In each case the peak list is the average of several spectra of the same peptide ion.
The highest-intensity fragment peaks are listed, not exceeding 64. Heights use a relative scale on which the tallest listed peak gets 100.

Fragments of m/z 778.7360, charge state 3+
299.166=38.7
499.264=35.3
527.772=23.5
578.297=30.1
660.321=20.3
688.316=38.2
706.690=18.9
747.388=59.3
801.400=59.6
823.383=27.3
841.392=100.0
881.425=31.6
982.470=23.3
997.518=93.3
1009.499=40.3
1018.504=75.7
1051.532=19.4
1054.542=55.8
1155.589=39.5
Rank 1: AQVPADSTAPLQTGPVLENNPSK (90%)
Matched peaks:
mz,ion
841.392,b9
997.518,y9
1018.504,y20 2+
801.400,y7
747.388,y14 2+
1054.542,y10
1009.499,y20-H2O 2+
1155.589,y11
299.166,b3
688.316,y6
499.264,y9 2+
578.297,y11 2+
823.383,b9-H2O
527.772,y10 2+
1051.532,b11

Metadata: Organism(s): Zea mays. Fragmentation by CID.